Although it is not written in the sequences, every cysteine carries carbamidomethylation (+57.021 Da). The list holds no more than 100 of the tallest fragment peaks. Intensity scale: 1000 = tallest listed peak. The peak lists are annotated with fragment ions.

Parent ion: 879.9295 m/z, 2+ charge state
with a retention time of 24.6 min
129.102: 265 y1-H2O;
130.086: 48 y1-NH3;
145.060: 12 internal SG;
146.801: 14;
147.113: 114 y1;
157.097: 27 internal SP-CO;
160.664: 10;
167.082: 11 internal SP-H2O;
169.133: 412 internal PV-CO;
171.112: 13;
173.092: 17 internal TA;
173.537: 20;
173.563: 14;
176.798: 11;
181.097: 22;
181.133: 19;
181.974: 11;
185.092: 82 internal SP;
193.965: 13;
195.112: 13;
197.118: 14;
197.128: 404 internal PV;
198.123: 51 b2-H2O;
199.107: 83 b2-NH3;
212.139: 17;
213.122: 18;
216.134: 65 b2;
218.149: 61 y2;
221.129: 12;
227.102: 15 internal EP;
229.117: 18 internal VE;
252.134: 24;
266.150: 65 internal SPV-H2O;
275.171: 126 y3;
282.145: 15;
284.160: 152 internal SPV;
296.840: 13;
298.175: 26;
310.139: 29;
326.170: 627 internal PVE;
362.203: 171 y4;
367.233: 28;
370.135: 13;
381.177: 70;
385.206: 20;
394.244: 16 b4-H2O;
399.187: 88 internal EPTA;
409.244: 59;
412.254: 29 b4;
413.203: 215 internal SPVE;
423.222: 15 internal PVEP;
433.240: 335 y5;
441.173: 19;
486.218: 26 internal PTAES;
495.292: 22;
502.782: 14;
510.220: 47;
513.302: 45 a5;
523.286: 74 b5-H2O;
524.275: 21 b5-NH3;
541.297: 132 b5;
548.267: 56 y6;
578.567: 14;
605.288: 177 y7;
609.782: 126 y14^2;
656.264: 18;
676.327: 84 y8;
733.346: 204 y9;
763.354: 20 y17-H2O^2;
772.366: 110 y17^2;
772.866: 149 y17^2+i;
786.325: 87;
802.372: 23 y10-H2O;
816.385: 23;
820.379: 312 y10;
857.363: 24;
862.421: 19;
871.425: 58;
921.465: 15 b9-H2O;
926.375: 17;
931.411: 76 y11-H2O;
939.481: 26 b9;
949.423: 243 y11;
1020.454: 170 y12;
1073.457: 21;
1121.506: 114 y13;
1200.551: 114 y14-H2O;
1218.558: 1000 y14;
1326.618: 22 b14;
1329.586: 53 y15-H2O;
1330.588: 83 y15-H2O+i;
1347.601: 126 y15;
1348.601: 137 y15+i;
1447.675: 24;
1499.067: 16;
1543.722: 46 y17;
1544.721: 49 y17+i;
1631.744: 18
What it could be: {"KSPVEPTAESGAGDASGAK": "99%"}
Modifications: none
Formula: C72H119N21O30
Theoretical neutral mass: 1757.8432 Da
Intensity explained: 88%
Neutral mass: 1757.844 Da
Order not shown by the fragments: K1-S2, P3-V4

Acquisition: Digest: trypsin. Tandem mass spectra were obtained on Orbitrap Fusion.